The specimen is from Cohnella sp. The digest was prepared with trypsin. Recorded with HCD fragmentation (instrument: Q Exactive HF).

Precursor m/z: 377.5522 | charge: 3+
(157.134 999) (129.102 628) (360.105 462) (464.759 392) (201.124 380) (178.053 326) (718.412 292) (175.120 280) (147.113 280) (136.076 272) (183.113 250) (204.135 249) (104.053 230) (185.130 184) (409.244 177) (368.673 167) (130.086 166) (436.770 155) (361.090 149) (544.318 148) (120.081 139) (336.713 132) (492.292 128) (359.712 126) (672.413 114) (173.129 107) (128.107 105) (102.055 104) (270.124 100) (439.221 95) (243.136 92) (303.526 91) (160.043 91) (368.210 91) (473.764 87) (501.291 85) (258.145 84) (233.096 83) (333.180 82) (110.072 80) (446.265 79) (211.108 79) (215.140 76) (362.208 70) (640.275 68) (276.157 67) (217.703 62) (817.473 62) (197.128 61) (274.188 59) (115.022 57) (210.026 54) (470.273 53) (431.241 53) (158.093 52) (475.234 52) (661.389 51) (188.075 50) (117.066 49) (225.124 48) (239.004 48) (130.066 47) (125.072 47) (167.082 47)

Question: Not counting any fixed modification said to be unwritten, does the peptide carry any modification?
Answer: Negative.

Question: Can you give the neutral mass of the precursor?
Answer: 1129.635 Da, obtained as 3 × (m/z − 1.00728).

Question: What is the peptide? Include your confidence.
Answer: AIEVGSKLEGK
Assignment confidence: very strong

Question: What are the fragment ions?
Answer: 102.055: immonium E | 129.102: y1-H2O | 130.086: y1-NH3 | 147.113: y1 | 157.134: a2 | 185.130: b2 | 204.135: y2 | 333.180: y3 | 359.712: y7^2 | 409.244: y8^2 | 446.265: y4 | 464.759: y9-H2O^2 | 473.764: y9^2 | 661.389: y6 | 718.412: y7 | 817.473: y8

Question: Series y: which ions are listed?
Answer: y1, y2, y3, y4, y6, y7, y8 and y9.

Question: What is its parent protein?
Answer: S1 domain-containing RNA-binding protein (KB449_30880, A0ABT6TUB6, Cohnella hashimotonis), residues 2 to 12.

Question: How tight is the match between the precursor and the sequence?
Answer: By calculation the m/z is 377.5520, which means an error of +0.4 ppm.